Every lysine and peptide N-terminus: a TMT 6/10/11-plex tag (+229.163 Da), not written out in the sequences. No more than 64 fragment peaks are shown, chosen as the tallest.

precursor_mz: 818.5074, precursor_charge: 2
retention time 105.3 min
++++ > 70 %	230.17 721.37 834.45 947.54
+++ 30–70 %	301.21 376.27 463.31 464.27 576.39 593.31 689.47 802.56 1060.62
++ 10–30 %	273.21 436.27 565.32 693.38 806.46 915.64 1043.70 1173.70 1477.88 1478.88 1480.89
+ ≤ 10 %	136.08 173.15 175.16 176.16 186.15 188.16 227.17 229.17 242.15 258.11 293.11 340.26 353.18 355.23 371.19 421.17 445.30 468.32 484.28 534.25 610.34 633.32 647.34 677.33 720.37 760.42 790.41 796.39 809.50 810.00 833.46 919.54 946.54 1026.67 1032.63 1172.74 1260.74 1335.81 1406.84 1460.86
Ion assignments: 136.08 -> Y immonium, 227.17 -> internal II, 230.17 -> tag ion, 242.15 -> internal QI, 258.11 -> internal EQ, 273.21 -> a1, 293.11 -> internal YE, 301.21 -> b1, 340.26 -> internal IIL, 353.18 -> internal EQI-18, 355.23 -> internal QII, 371.19 -> internal EQI, 376.27 -> y1, 421.17 -> internal YEQ, 436.27 -> a2, 445.30 -> y2-18, 463.31 -> y2, 464.27 -> b2, 468.32 -> internal QIIL, 484.28 -> internal EQII, 534.25 -> internal YEQI, 565.32 -> a3, 576.39 -> y3, 593.31 -> b3, 689.47 -> y4, 693.38 -> a4, 721.37 -> b4, 802.56 -> y5, 806.46 -> a5, 809.50 -> parent-18^2, 810.00 -> parent-17^2, 834.45 -> b5, 915.64 -> y6, 919.54 -> a6, 947.54 -> b6, 1026.67 -> y7-17, 1032.63 -> a7, 1043.70 -> y7, 1060.62 -> b7, 1172.74 -> y8, 1173.70 -> b8, 1260.74 -> b9, 1335.81 -> y9
Candidate: AYEQIILLSK
P(correct): 0.99
Mods: only the fixed ones
Monoisotopic mass: 1635.0013 Da
Precursor error: -0.6 ppm
Cleavages seen: 9 of 9
Measured neutral mass: 1635.000 Da

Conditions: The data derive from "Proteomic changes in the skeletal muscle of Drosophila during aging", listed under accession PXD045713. The biological material was derived from Drosophila melanogaster. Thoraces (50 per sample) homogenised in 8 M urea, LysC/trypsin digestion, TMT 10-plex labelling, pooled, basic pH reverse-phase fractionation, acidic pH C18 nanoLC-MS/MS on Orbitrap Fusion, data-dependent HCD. The sample: run type: fraction series; strain: w1118; material: thorax (skeletal muscle), male; mixed conditions: age 1 week and 8 weeks; fraction: 3. The protease here was trypsin. Acquisition: HCD on Orbitrap Fusion.